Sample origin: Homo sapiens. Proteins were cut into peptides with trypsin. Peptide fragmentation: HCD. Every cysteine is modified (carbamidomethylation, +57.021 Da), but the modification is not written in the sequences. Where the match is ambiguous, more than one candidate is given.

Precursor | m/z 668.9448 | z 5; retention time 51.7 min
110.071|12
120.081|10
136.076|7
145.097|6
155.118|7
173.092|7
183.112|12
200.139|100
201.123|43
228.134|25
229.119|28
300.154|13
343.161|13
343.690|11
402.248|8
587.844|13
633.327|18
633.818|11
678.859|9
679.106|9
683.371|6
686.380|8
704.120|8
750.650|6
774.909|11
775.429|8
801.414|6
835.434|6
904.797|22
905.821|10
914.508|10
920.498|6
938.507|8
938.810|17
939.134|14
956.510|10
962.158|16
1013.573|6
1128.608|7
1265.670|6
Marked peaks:
402.25: y3
686.38: y5
343.69: y5++
801.41: y6
633.33: y10++
774.91: y13++
904.80: y22+++
962.16: y24+++
228.13: b2
343.16: b3
200.14: a2
145.10: internal-AT-CO
173.09: internal-AT
201.12: internal-ID-CO
229.12: internal-ID
300.15: internal-DLA
110.07: immonium H
120.08: immonium F
136.08: immonium Y
Possible peptides:
- NIDLATPLHHTWTYQALVHDVLDFHLNR isolated at M+1 80%
- NIDLATPLHHTWTYQ(deam)ALVHDVLDFHLNR 10%
The 1 Da shift has two readings: isotope or deamidation.
Protein: Sec1 family domain-containing protein 1 (SCFD1, Q8WVM8)
Residues: 264-291
Neutral mass: 3339.688 Da (M+1 peak)